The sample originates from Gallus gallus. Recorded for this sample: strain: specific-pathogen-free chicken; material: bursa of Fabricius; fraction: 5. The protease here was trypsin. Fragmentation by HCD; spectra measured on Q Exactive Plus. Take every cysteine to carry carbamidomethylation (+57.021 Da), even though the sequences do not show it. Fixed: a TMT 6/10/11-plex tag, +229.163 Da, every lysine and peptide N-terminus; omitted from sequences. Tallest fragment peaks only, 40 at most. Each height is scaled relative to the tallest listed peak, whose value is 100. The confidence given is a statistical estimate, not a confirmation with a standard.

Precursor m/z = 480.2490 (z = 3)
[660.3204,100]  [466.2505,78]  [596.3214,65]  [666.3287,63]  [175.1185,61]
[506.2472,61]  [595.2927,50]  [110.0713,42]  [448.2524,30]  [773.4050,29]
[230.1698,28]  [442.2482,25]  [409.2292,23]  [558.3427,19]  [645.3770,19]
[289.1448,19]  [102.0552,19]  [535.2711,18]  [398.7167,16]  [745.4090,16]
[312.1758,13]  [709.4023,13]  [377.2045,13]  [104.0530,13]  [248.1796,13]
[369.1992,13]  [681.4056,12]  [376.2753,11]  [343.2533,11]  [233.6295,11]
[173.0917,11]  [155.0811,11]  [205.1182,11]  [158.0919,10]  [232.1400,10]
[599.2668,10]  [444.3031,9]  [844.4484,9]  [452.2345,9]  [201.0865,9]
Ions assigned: 660.32 -> b4, 466.25 -> y4, 596.32 -> b4-CH4SO, 666.33 -> y6, 175.12 -> y1, 506.25 -> b2, 595.29 -> y5, 110.07 -> imm H, 773.41 -> b5, 230.17 -> tag ion, 442.25 -> b2-CH4SO, 409.23 -> y3, 289.14 -> y5-H2O²⁺, 102.06 -> imm E, 745.41 -> a5, 312.18 -> y2, 709.40 -> b5-CH4SO, 377.20 -> b1, 104.05 -> imm M, 233.63 -> y4²⁺, 173.09 -> int AE-CO, 155.08 -> int PG, 205.12 -> y3²⁺, 158.09 -> y1-NH3, 844.45 -> b6, 201.09 -> int AE
Top candidate: M(ox)EPGLAEGPHR
Confidence in the match: near certain
Could also be: none
Molecular formula: C58[13C]4H100N17[15N]O19S; Calculated monoisotopic mass: 1437.7237 Da; Error: +1.0 ppm; Share of listed intensity explained: 80%; Bond coverage: 9 of 10; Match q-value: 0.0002; Protein: MMS19 nucleotide excision repair protein (MMS19, A0A8V0ZLK5); Position in protein: 777-787; Precursor neutral mass: 1437.725 Da; Order taken from the database: P3-G4